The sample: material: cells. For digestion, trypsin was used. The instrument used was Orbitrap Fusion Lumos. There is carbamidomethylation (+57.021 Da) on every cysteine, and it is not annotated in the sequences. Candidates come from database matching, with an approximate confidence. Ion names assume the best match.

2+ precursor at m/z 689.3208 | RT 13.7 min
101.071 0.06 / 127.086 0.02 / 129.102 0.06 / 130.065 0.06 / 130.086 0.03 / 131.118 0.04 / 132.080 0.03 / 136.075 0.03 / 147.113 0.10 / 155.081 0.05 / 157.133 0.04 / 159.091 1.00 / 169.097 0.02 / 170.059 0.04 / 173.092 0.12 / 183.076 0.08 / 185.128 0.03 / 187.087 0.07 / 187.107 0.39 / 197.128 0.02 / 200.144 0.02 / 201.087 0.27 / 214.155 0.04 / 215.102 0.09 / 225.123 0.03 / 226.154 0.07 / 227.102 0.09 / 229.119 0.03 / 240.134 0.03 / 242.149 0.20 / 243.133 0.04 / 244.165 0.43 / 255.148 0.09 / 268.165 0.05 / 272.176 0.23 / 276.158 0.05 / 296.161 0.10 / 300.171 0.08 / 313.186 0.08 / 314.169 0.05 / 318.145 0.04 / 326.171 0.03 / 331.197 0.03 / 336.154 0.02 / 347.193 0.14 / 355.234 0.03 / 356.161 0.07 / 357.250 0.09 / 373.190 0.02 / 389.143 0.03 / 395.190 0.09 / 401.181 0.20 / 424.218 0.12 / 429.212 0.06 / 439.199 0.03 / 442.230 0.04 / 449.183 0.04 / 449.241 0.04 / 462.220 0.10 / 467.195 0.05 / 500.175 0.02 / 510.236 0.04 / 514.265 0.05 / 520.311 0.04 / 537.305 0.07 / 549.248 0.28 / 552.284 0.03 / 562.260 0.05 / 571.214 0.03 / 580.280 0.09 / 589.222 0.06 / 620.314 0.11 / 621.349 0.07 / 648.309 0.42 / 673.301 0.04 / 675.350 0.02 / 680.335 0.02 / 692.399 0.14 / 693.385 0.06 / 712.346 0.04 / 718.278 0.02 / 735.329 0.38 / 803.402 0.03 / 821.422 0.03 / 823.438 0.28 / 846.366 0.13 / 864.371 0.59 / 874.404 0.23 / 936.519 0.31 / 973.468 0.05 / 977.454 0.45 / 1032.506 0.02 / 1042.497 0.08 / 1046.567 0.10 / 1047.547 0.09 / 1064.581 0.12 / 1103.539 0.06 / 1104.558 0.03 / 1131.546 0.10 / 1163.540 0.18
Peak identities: {"y1+": 147.113, "y2+": 276.158, "y3+": 347.193, "y4+": 462.220, "y5+": 549.248, "y6+": 735.329, "y7+": 864.371, "y8+": 977.454, "y9+": 1163.540, "b2+": 215.102, "b3+": 401.181, "b4+": 514.265, "y1-H2O+": 129.102, "y1-NH3+": 130.086, "y7-H2O+": 846.366, "a2+": 187.107, "a3+": 373.190, "int(WSD)": 389.143, "int(WLE)": 429.212, "imm W": 159.091}
Best hit: DVWLEWSDAEK
ID confidence: almost certain, 99%
Theoretical neutral mass: 1376.6248 Da | Share of listed intensity explained: 41% | Backbone bonds with an ion: 9 of 10 | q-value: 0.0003